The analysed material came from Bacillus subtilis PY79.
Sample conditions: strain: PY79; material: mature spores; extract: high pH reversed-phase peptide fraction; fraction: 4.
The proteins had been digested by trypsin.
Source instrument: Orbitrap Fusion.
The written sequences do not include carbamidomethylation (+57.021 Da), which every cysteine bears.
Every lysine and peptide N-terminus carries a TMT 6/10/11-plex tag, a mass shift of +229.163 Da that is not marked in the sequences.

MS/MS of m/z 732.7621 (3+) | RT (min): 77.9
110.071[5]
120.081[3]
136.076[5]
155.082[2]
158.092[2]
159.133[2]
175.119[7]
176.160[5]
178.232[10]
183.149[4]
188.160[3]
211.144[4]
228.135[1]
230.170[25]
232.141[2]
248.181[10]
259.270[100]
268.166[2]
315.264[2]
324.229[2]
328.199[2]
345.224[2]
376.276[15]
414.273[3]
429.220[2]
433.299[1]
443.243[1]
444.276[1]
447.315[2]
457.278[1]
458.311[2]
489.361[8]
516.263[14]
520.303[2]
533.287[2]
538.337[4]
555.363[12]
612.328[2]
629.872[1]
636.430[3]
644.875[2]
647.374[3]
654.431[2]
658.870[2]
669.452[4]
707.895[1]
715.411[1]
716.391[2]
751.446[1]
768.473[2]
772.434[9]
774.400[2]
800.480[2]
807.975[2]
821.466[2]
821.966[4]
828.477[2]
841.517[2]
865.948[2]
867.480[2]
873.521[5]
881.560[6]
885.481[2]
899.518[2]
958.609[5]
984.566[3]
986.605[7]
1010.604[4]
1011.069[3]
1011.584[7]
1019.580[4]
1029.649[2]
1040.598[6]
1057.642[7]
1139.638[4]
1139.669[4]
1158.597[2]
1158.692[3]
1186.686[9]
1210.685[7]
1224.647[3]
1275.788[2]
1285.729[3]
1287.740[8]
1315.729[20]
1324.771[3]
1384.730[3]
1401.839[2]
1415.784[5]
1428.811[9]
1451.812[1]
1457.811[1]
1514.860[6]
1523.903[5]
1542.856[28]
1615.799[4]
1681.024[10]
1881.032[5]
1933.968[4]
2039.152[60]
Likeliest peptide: GGGDKLAEELNVPLLGR (confident)
Mods: only the fixed ones; Calculated monoisotopic mass: 2195.2680 Da; Error: -1.6 ppm; Share of listed intensity explained: 38%; Cleavages seen: 13 of 16; From protein: Iron-sulfur cluster carrier protein (salA, P50863); Residues: 293-309; Species: Bacillus subtilis; Neutral mass: 2195.264 Da; Stretches of unproven order: G1-D4
Assigned peaks: 158.092 (y1-NH3), 175.119 (y1), 230.170 (intact tag), 232.141 (y2), 324.229 (internal PLL), 328.199 (y3-NH3), 345.224 (y3), 458.311 (y4), 516.263 (b4), 538.337 (y5-NH3), 555.363 (y5), 654.431 (y6), 751.446 (y7-NH3), 768.473 (y7), 821.466 (b12 2+), 873.521 (b5), 881.560 (y8), 958.609 (a6), 986.605 (b6), 1010.604 (y9), 1011.584 (b16 2+), 1029.649 (a7), 1057.642 (b7), 1139.638 (y10), 1158.692 (a8), 1186.686 (b8), 1210.685 (y11), 1287.740 (a9), 1315.729 (b9), 1428.811 (b10), 1514.860 (a11), 1542.856 (b11), 1681.024 (y13)